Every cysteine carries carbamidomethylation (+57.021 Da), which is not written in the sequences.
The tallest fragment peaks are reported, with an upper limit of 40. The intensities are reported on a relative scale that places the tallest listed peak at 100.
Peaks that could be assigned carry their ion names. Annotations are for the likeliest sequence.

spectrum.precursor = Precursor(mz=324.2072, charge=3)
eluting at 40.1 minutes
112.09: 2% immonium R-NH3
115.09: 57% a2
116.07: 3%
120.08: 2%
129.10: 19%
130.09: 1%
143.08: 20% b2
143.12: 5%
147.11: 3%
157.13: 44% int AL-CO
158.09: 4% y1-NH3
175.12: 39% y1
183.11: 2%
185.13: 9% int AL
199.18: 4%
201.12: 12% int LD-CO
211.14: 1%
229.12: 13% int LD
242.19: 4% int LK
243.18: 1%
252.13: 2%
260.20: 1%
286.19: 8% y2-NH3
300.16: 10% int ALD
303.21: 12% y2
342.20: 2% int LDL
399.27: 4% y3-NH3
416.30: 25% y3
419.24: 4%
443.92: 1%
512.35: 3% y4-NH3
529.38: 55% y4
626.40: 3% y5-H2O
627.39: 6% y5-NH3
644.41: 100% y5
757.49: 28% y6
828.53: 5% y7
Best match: AAALDLLKR
Reliability: almost certain, 99%
Chemical formula: C43H79N13O12 | Calculated mass: 969.5971 Da | Precursor error: +2.7 ppm | Share of listed intensity explained: 91% | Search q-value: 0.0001

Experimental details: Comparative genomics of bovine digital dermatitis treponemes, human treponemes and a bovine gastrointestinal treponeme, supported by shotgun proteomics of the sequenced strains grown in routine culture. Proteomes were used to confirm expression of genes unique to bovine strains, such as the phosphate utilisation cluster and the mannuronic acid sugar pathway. Sample details: material: cell pellet. The digestion used trypsin. Data were collected on Q Exactive.